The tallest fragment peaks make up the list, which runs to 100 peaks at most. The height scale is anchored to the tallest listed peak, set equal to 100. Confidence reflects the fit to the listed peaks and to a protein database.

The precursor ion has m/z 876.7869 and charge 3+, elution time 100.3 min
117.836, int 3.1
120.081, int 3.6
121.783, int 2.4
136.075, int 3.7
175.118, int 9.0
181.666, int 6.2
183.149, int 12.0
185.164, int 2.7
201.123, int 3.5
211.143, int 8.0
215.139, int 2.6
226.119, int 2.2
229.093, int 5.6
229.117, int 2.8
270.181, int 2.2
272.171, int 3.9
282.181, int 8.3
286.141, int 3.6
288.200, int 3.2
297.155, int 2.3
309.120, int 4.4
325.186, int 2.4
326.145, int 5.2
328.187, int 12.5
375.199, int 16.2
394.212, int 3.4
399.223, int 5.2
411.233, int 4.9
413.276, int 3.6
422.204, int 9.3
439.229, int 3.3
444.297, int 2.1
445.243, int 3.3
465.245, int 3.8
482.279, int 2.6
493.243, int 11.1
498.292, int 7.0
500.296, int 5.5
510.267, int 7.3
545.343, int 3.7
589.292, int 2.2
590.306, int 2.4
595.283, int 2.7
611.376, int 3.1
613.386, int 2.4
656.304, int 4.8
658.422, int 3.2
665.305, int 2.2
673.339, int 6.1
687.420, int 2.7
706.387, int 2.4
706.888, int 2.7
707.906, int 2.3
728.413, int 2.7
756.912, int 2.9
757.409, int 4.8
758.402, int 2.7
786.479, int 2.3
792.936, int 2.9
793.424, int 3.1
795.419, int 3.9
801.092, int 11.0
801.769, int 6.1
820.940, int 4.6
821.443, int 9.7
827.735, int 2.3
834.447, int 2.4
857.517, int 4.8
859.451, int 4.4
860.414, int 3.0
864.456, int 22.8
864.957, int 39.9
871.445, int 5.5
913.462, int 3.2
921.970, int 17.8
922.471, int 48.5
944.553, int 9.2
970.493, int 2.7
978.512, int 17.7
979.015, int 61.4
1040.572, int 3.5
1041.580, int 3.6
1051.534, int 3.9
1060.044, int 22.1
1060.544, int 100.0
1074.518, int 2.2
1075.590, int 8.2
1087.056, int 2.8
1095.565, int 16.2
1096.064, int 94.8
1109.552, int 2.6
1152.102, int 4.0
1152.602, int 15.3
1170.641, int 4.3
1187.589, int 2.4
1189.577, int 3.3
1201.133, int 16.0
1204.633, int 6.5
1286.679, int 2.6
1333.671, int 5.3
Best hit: GGNPLAYLDSGATSQRPLQVLDAER
Conf.: high, 99%
Other contenders: none
Formula: C112H182N34O39
Precursor mass error: +3.2 ppm
Intensity explained: 34%
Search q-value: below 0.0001
From protein: Probable cysteine desulfurase (csd, P9WQ69)
Position in protein: 26-50
Organism: Mycobacterium tuberculosis
Neutral mass: 2627.339 Da
Order taken from the database: G1-N3, G11-A12, S14-R16, P17-D22, A23-E24
Peak labels: immonium Y (136.08), y1 (175.12), b3 (229.09), internal PLA (282.18), b4-NH3 (309.12), internal NPL (325.19), b4 (326.15), internal VLD (328.19), y3 (375.20), internal VLDA (399.22), a5 (411.23), b5-NH3 (422.20), b5 (439.23), internal PLAY (445.24), b6-NH3 (493.24), b6 (510.27), b7-NH3 (656.30), y12++ (706.39), y12++ isotope (706.89), y13++ (756.91), y13++ isotope (757.41), y15++ (820.94), y16++ (864.46), y16++ isotope (864.96), y17-NH3++ (913.46), y17++ (921.97), y18++ (978.51), y9 (1040.57), y9 isotope (1041.58), y19-NH3++ (1051.53), y19++ (1060.04), y20-NH3++ (1087.06), y20++ (1095.57), y21++ (1152.10)

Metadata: Sample: Mycobacterium tuberculosis H37Rv. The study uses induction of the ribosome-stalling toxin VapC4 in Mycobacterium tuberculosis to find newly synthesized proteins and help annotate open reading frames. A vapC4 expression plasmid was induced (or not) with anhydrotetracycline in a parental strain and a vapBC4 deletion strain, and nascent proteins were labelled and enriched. The sample was digested using trypsin. Data were collected on Orbitrap Eclipse.